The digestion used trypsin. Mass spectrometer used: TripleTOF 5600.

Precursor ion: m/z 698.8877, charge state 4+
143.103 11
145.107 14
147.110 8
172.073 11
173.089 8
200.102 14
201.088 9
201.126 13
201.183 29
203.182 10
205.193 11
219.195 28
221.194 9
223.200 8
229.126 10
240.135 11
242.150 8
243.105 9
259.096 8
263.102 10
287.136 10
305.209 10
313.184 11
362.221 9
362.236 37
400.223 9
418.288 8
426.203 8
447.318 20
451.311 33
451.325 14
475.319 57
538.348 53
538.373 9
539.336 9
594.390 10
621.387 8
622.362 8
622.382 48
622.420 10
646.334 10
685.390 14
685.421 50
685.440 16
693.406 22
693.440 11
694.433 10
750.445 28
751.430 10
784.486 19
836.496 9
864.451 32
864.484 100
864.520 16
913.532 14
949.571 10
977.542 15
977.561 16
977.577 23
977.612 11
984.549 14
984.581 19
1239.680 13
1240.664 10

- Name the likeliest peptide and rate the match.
  (+304.21)-GIFAGNIFDLGSAQLAEVFSK(+304.21)
Posterior probability: 99%
Not ruled out: -

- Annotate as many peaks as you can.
  864.48 b6 | 475.32 b2 | 538.35 y2 | 685.42 y3 | 622.38 b3 | 362.24 b1 | 750.45 b5 | 977.58 b7 | 447.32 a2 | 784.49 y4 | 984.58 y6 | 913.53 y5 | 451.33 y1 | 200.10 int(AQ) | 1239.68 b9 | 172.07 int(GN) | 594.39 a3 | 287.14 int(SAQ) | 263.10 int(FD) | 201.09 int(AE) | 400.22 int(SAQL) | 836.50 a6 | 242.15 int(QL)

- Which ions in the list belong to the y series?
  y1, y2, y3, y4, y5 and y6.

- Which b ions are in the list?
  b1, b2, b3, b5, b6, b7 and b9.

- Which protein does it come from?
  Damage-control phosphatase ARMT1-like metal-binding domain-containing protein (Ahy_B05g074163, A0A444YYF0), residues 158 to 178 (other genes whose proteins hold it: 1).